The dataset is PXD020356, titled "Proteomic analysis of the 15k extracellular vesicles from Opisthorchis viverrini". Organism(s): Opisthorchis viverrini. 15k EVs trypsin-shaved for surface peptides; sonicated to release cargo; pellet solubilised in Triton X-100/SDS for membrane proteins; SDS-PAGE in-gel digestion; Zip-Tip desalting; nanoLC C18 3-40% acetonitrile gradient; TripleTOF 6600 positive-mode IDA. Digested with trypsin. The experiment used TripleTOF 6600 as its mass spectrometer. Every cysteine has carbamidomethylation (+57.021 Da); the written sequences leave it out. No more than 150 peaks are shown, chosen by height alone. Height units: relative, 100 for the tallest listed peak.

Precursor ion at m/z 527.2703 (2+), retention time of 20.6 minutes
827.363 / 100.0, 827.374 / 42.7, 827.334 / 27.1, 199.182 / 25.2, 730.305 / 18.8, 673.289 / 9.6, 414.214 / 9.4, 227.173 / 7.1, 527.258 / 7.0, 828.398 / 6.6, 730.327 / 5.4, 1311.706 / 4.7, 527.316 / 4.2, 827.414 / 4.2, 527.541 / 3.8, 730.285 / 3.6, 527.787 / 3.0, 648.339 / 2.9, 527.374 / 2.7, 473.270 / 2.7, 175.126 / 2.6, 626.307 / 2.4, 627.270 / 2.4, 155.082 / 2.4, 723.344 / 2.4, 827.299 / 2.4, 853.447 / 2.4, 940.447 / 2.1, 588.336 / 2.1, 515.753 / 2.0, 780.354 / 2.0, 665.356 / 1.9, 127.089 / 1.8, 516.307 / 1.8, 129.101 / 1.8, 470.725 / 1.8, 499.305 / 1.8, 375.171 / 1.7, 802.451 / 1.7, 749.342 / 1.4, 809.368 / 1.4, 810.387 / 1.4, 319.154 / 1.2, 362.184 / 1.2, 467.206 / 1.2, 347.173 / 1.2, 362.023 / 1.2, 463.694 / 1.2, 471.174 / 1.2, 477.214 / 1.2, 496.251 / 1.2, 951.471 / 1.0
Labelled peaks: {"155.082": "internal-PG", "199.182": "a2", "227.173": "b2", "470.725": "y8²⁺", "673.289": "y5", "730.305": "y6", "827.363": "y7", "940.447": "y8"}
Leading candidate: LIPGGYYDR
Confidence: 0.95
Chemical formula: C49H72N12O14
Monoisotopic mass: 1052.5291 Da
Precursor mass error: -2.9 ppm
Explained intensity: 48%
Backbone bonds with an ion: 4 of 8
Precursor neutral mass: 1052.526 Da
Order not fixed by the main ion series: G5-R9